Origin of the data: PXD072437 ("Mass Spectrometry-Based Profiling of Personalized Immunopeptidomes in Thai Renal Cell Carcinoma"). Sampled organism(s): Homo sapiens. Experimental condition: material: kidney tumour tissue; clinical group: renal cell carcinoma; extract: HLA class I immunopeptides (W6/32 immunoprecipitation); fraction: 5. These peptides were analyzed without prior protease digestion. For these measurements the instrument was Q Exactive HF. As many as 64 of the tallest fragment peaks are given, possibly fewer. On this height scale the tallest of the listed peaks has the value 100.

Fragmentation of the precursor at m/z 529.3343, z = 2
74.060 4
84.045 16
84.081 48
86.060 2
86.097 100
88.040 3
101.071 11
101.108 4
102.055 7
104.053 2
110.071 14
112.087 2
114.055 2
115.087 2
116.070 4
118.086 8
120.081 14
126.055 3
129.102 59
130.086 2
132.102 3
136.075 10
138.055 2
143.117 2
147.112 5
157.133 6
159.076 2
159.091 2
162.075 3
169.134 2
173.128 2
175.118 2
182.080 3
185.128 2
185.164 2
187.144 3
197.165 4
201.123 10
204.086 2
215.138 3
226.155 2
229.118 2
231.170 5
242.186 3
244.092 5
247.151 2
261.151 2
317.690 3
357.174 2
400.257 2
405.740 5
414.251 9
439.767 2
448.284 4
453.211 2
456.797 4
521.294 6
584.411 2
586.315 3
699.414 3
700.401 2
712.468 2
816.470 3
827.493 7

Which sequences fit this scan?
KIKTIQDLV [very likely]

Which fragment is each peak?
| m/z | ion |
|---|---|
| 74.060 | imm T |
| 84.045 | imm Q-NH3 |
| 84.081 | imm K-NH3 |
| 86.097 | imm L/I |
| 88.040 | imm D |
| 101.071 | imm Q |
| 101.108 | a1 |
| 118.086 | y1 |
| 231.170 | y2 |
| 242.186 | b2 |
| 357.174 | internal IQD |
| 405.740 | b7-NH3++ |
| 414.251 | b7++ |
| 584.411 | b5 |
| 712.468 | b6 |
| 816.470 | y7 |
| 827.493 | b7 |

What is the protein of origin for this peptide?
Translocation protein SEC63 homolog (SEC63, Q9UGP8), residues 405 to 413.

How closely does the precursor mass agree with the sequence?
Since the calculated m/z is 529.3344, the error works out to -0.2 ppm.

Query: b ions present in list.
b2, b5, b6 and b7.

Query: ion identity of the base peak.
The ion imm L/I gives the peak at m/z 86.097; it corresponds to the immonium ion of leucine or isoleucine.